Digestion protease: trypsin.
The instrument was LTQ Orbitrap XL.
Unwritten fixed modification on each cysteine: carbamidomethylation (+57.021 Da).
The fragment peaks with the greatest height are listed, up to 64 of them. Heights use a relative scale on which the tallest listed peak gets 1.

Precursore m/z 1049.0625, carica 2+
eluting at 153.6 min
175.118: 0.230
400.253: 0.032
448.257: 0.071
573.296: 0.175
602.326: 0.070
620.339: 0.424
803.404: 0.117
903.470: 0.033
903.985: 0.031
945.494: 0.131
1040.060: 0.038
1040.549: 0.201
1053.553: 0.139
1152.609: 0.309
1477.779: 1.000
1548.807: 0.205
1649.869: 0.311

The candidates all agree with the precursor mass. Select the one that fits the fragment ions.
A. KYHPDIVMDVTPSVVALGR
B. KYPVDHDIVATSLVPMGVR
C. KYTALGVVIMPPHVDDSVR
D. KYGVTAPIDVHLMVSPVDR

D, which is KYGVTAPIDVHLMVSPVDR. The matched b and y ions number 2 for A, 2 for B, 2 for C and 12 for D.

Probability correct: 99%
Peak identities:
- 175.12: y1
- 573.30: y5
- 803.40: y7
- 1053.55: y9
- 1152.61: y10
- 1477.78: y13
- 1548.81: y14
- 1649.87: y15
- 903.47: y17²⁺
- 448.26: b4
- 620.34: b6
- 945.49: b9
- 602.33: b6-H2O
- 1040.06: prec-H2O²⁺
- 1040.55: prec-NH3²⁺